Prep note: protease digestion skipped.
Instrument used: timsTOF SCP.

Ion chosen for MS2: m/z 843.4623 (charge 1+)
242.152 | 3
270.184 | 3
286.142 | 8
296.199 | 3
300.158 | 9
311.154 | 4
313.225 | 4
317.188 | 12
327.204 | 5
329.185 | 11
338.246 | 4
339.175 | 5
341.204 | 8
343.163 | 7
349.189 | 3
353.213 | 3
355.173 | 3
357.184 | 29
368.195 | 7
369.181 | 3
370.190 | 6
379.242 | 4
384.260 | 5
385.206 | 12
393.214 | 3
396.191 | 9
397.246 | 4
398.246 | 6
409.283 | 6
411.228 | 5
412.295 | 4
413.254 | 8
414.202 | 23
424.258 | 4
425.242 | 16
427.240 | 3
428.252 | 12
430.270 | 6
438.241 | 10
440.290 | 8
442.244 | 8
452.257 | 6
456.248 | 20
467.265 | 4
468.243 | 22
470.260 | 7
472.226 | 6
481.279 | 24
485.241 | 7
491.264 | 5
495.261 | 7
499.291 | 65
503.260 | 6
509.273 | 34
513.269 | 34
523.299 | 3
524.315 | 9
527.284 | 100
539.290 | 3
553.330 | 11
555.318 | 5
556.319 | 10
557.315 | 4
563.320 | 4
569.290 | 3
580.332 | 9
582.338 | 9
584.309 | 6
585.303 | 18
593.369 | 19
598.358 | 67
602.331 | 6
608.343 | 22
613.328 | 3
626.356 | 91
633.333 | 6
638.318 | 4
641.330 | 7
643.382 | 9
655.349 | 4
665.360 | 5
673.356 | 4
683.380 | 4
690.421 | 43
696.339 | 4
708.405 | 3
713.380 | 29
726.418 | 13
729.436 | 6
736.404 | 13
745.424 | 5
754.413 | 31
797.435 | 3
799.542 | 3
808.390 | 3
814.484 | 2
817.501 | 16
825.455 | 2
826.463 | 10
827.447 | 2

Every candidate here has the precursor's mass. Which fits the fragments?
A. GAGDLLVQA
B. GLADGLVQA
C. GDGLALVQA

B = GLADGLVQA.

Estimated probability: 99%
Interpreted peaks:
mz,ion
242.152,b3
270.184,internal-GLV
286.142,internal-DGL
300.158,internal-LAD
317.188,y3
329.185,a4
339.175,b4-H2O
357.184,b4
385.206,internal-DGLV
396.191,b5-H2O
398.246,internal-GLVQ
414.202,b5
430.270,y4
470.260,y5-NH3
499.291,a6
509.273,b6-H2O
527.284,b6
584.309,y6-H2O
585.303,y6-NH3
598.358,a7
602.331,y6
608.343,b7-H2O
626.356,b7
655.349,y7-H2O
673.356,y7
726.418,a8
736.404,b8-H2O
754.413,b8
825.455,prec-H2O